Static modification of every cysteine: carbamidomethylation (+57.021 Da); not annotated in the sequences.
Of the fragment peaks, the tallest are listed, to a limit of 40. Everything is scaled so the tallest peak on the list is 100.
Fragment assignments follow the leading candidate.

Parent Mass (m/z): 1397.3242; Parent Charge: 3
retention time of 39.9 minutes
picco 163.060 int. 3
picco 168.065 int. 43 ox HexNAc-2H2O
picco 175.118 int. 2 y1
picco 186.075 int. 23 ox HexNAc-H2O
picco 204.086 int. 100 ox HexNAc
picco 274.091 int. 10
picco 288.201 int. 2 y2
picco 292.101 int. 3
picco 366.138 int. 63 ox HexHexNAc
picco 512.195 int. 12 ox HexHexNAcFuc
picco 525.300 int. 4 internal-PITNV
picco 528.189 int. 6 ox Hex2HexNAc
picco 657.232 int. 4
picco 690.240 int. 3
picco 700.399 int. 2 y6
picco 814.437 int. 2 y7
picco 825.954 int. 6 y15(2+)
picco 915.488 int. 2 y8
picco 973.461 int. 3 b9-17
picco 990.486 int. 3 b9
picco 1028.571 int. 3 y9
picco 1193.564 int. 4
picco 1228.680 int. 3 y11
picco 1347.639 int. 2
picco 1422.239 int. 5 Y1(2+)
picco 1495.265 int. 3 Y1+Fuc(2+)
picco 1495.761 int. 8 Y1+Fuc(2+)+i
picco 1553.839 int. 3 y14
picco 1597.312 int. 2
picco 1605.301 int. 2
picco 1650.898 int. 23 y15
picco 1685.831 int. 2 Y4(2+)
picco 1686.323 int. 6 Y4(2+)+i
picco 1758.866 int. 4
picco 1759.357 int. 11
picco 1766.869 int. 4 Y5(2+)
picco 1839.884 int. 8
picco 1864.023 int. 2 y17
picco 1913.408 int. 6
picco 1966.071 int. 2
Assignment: SNYTPITNVPPEVTVLTNSPVELR, glycosylated (about 1550 Da of glycan, composition uncertain)
Probability correct: 90%
Observed mass: 4188.951 Da

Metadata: The proteins underwent trypsin digestion. MS/MS fragmentation: HCD.